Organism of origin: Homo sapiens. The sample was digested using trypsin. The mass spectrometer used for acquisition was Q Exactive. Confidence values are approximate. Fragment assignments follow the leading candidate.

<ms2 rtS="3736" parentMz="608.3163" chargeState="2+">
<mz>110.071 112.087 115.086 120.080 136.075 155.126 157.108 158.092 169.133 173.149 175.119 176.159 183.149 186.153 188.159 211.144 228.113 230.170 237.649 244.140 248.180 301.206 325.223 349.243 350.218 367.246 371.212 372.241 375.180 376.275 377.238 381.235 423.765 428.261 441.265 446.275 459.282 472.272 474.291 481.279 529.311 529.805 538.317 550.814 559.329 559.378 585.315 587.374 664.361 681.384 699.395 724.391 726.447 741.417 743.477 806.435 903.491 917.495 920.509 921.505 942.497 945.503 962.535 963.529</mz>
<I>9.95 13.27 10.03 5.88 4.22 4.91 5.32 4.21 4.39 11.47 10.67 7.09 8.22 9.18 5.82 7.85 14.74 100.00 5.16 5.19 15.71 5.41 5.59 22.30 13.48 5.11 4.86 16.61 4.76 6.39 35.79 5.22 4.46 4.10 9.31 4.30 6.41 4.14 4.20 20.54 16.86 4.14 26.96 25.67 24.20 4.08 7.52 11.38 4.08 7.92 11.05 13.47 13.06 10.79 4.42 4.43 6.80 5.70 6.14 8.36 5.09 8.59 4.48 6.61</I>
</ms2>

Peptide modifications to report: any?
Yes, modified as follows: a TMT 6/10/11-plex tag on the N-terminus and phosphorylation on S6.

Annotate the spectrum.
* 175.119 = y1
* 377.238 = b1
* 474.291 = b2
* 587.374 = b3
* 743.477 = b4
* 372.241 = b4²⁺
* 157.108 = y1-H2O
* 158.092 = y1-NH3
* 244.140 = y2-H3PO4
* 375.180 = y3-H3PO4
* 741.417 = y6-H3PO4
* 371.212 = y6-H3PO4²⁺
* 726.447 = b4-NH3
* 472.272 = b6-H3PO4²⁺
* 349.243 = a1
* 559.378 = a3
* 559.329 = precursor-H3PO4²⁺
* 367.246 = internal PLR
* 112.087 = R-NH3 immonium
* 120.080 = F immonium
* 230.170 = intact tag

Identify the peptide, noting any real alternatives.
- (tmt)-FPLRMS(ph)R | high

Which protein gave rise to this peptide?
18S rRNA (guanine-N(7))-methyltransferase (BUD23, O43709), residues 235 to 241.

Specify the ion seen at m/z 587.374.
m/z 587.374 is assigned as b3, that is, the first 3 residues (FPL), charge 1+.